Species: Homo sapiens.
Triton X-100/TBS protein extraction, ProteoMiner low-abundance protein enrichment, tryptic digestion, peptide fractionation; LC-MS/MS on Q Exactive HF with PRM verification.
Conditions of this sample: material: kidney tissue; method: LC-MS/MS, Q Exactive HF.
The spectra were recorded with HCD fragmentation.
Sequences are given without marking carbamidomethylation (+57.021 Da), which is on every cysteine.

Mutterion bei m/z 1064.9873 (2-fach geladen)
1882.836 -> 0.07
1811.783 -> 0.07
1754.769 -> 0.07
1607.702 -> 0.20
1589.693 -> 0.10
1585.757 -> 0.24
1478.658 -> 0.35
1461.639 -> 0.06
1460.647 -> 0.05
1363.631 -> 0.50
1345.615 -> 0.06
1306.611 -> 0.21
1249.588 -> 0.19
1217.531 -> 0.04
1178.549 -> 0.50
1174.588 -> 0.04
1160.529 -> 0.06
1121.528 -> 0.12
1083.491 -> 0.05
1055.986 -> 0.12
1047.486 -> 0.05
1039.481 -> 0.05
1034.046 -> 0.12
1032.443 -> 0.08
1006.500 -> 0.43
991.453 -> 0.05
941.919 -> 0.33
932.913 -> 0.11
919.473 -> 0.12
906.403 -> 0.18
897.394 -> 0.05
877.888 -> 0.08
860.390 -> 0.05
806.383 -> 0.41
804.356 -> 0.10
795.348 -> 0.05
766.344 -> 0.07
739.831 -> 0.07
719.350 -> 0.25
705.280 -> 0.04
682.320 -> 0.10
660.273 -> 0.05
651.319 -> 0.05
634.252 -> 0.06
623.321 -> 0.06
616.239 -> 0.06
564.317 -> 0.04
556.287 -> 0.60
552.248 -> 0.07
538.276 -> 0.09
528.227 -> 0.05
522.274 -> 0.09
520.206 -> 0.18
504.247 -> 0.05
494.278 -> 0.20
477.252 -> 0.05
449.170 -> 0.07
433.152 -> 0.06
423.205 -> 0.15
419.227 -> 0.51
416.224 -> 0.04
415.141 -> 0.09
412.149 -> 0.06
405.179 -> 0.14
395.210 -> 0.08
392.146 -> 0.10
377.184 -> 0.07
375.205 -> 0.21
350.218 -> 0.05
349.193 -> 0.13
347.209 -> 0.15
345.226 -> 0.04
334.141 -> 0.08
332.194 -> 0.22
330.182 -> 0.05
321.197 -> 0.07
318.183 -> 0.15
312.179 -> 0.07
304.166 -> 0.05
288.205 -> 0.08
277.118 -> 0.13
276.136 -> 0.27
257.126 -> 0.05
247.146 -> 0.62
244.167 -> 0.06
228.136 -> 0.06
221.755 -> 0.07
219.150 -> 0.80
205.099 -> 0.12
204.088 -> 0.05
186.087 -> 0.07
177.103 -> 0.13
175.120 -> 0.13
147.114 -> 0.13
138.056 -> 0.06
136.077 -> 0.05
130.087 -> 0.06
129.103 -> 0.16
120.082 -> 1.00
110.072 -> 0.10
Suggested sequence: FVAGFEDGGAGDSLSYHSGQK
Match confidence: confident, 99%
Runners-up: none
Precursor mass error: +4.8 ppm
Protein's organism: Homo sapiens
Annotated peaks:
110.072	Imm-H
120.082	Imm-F
129.103	y1-H2O
130.087	y1-NH3
136.077	Imm-Y
147.114	y1
177.103	internal GF-CO
186.087	internal GQ
205.099	internal GF
219.150	a2
228.136	internal VAG
247.146	b2
276.136	internal AGF
277.118	internal FE
318.183	b3
332.194	y3
334.141	internal GFE
347.209	a4
375.205	b4
392.146	internal FED
405.179	internal AGFE
419.227	y4
449.170	internal GFED
494.278	a5
522.274	b5
538.276	y5-H2O
556.287	y5
623.321	a6
651.319	b6
682.320	y14 2+
719.350	y6
739.831	y15 2+
766.344	b7
795.348	y16-H2O 2+
804.356	y16 2+
806.383	y7
877.888	y17 2+
897.394	y18-H2O 2+
906.403	y18 2+
919.473	y8
932.913	y19-H2O 2+
941.919	y19 2+
991.453	y20 2+
1006.500	y9
1055.986	precursor-H2O 2+
1121.528	y10
1160.529	y11-H2O
1178.549	y11
1249.588	y12
1306.611	y13
1345.615	y14-H2O
1363.631	y14
1460.647	y15-H2O
1461.639	y15-NH3
1478.658	y15
1589.693	y16-H2O
1607.702	y16
1754.769	y17
1811.783	y18
1882.836	y19